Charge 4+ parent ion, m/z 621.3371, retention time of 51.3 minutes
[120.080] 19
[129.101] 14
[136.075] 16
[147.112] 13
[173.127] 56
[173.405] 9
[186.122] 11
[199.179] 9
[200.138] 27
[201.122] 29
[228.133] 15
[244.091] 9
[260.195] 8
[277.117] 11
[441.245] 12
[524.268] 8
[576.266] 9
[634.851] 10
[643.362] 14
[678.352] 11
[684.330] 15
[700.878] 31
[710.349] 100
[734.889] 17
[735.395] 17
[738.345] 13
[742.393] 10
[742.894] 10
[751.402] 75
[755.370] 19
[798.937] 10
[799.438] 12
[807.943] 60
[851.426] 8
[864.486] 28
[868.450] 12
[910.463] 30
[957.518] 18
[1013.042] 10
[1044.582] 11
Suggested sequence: NINVQDALLTN(deam)QLYKNHELLK (fairly confident) / NINVQDALLTNQ(deam)LYKNHELLK (doubtful)
The doubt is over which residue is modified.
Modified residues: deamidation on N11
Molecular formula: C110H180N30O35
Precursor mass error: -1.4 ppm
Intensity explained: 59%
Residues the ladder does not order: N1-I2, N3-V4, Q12-L13, Y14-L19
Ion assignments (first sequence):
y1 +K 147.112
y2 +L 260.195
y8 1044.582
y10++ +QL 643.362
y11++ +N(deam) 700.878
y12++ +T 751.402
y13++ +L 807.943
y14++ +L 864.486
y16++ +DA 957.518
b2 +NI 228.133
b4 +NV 441.245
b6 +QD 684.330
b7 +A 755.370
b8 +L 868.450
y1-H2O 129.101
y10-NH3++ 634.851
y12-H2O++ 742.393
y12-NH3++ 742.894
y13-H2O++ 798.937
y13-NH3++ 799.438
y17-NH3++ 1013.042
b7-NH3 738.345
b8-NH3 851.426
a2 200.138
internal QD 244.091
Imm-Y 136.075

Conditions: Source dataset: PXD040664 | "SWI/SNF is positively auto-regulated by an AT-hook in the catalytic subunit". This one is from Saccharomyces cerevisiae. The peptides result from digestion with trypsin. The mass spectrometer used was LTQ Orbitrap Elite, with HCD as the fragmentation method.